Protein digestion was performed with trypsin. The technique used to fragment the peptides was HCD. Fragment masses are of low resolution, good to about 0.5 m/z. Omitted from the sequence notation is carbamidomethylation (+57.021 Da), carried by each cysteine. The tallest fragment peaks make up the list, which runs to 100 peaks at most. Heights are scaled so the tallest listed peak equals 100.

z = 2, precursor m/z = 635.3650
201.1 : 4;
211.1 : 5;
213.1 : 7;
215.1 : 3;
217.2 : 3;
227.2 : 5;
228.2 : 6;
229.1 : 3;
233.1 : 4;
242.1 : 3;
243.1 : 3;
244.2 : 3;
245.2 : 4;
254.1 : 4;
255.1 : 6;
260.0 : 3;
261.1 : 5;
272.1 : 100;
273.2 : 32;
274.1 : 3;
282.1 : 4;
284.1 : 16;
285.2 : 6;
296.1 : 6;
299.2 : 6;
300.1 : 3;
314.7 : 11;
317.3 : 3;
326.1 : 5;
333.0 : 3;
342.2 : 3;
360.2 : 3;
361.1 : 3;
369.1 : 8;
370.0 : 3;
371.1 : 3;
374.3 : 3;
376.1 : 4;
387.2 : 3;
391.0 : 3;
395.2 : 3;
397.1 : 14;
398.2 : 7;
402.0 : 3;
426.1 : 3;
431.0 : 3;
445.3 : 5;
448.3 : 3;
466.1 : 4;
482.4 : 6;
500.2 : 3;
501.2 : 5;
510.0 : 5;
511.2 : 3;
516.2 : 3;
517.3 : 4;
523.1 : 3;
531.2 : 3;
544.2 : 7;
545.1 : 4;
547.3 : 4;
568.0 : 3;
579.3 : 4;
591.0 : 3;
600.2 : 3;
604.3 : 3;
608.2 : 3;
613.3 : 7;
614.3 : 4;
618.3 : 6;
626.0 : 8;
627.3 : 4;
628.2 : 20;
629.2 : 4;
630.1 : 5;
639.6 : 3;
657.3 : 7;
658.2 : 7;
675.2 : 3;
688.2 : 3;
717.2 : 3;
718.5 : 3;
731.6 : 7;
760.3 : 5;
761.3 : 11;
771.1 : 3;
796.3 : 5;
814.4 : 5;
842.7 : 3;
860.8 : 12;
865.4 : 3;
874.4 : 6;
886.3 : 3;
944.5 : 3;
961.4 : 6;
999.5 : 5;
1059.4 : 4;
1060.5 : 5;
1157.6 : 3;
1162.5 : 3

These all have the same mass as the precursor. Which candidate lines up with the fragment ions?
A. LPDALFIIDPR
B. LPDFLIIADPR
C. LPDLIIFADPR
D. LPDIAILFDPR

Final answer: A, LPDALFIIDPR. Totals of matched b and y ions: 13 for A, 7 for B, 9 for C and 9 for D.

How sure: confident, 99%
Fragment assignments: 272.1 (y2) | 397.1 (b4) | 613.3 (y5) | 657.3 (b6) | 211.1 (b2) | 326.1 (b3) | 1059.4 (y9) | 500.2 (y4) | 387.2 (y3) | 944.5 (y8)